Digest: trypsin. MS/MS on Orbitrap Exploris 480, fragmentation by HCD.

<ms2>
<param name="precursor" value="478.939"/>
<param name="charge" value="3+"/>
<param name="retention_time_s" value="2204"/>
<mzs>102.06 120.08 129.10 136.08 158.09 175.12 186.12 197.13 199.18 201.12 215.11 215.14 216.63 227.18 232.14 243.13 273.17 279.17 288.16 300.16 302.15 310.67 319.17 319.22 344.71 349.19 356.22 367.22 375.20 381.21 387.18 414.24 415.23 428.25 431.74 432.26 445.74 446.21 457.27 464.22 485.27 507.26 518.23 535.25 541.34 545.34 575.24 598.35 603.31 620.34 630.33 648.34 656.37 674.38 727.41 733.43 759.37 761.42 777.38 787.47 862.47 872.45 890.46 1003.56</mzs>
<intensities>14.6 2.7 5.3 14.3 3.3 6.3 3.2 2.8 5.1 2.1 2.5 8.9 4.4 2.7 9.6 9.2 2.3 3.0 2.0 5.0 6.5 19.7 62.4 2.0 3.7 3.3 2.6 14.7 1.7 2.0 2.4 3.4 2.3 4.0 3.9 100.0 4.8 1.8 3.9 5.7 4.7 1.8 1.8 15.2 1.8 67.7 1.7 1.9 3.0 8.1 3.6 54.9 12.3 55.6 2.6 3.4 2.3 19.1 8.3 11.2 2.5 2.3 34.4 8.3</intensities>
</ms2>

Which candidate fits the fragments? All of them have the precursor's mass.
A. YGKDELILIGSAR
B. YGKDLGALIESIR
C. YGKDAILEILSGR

The answer is C. Counting the matched b and y ions gives 3 for A, 3 for B and 18 for C.

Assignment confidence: almost certain, 99%
Explained peaks: 175.12 y1, 232.14 y2, 319.17 y3, 432.26 y4, 216.63 y4++, 545.34 y5, 273.17 y5++, 674.38 y6, 787.47 y7, 349.19 b3, 464.22 b4, 535.25 b5, 648.34 b6, 761.42 b7, 381.21 b7++, 890.46 b8, 445.74 b8++, 1003.56 b9, 158.09 y1-NH3, 215.11 y2-NH3, 302.15 y3-NH3, 414.24 y4-H2O, 415.23 y4-NH3, 656.37 y6-H2O, 518.23 b5-NH3, 630.33 b6-H2O, 872.45 b8-H2O, 507.26 a5, 620.34 a6, 733.43 a7, 862.47 a8, 186.12 internal GK, 199.18 internal IL-CO, 201.12 internal LS, 215.14 internal LE-CO, 227.18 internal IL, 243.13 internal LE, 300.16 internal DAI, 356.22 internal ILE, 428.25 internal KDAI, 102.06 imm E, 136.08 imm Y